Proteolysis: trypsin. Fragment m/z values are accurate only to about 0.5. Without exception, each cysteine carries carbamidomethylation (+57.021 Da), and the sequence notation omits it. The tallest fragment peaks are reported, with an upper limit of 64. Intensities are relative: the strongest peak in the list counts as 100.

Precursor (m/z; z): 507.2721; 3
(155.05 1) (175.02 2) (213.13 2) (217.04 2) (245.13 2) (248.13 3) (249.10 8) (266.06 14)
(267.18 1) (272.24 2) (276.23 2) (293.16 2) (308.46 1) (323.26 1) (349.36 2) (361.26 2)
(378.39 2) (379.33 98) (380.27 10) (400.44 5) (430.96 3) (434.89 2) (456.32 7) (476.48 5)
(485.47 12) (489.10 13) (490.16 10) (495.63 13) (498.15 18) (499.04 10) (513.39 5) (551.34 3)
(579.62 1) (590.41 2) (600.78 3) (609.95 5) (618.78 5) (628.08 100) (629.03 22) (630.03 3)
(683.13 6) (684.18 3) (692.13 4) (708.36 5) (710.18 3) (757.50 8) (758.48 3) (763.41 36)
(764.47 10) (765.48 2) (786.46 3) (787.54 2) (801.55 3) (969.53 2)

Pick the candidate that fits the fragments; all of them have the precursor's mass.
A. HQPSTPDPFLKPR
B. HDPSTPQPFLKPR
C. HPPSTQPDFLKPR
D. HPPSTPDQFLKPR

Best fit: A
b and y ions with a match: 16 for A, 9 for B, 7 for C and 7 for D.

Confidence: 99%
Ions assigned:
m/z 272.24: y2
m/z 400.44: y3
m/z 513.39: y4
m/z 757.50: y6
m/z 379.33: y6++
m/z 485.47: y8++
m/z 628.08: y11++
m/z 692.13: y12++
m/z 266.06: b2
m/z 551.34: b5
m/z 763.41: b7
m/z 430.96: b8++
m/z 248.13: b2-H2O
m/z 249.10: b2-NH3
m/z 495.63: b9-H2O++ or b9-NH3++
m/z 758.48: y6 isotope
m/z 764.47: b7 isotope